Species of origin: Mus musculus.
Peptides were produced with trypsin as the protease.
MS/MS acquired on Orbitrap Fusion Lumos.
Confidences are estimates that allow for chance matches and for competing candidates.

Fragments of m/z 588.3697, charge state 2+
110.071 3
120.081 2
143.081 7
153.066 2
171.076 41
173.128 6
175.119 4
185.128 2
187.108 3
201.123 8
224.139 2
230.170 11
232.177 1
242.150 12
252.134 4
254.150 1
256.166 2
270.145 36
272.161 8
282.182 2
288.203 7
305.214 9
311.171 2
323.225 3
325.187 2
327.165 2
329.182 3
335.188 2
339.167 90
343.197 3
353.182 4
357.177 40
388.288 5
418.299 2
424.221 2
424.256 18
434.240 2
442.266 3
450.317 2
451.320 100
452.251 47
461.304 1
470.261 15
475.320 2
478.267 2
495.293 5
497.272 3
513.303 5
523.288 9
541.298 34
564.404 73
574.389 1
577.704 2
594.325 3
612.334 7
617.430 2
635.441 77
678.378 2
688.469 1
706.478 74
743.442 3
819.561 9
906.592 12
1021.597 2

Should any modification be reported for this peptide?
Yes. Modification(s): a TMTpro tag on K9.

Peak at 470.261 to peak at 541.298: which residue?
A gap of 71.037 fits alanine (A), residue mass 71.037.

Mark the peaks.
451.320  y1+
635.441  y3+
706.478  y4+
564.404  y2+
452.251  b5-H2O+
270.145  APT internal
541.298  b6+
470.261  b5+
523.288  b6-H2O+
305.214  intact tag
272.161  b3+
201.123  b2+
612.334  b7+
143.081  AA internal
173.128  a2+
513.303  a6+
252.134  APT-H2O internal
442.266  a5+
594.325  b7-H2O+
185.128  LA internal
256.166  AAI internal
617.430  y3-H2O+
282.182  LAP internal
254.150  b3-H2O+
688.469  y4-H2O+

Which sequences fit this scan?
SLAPTAAIK[TMTpro]
P(correct): 0.99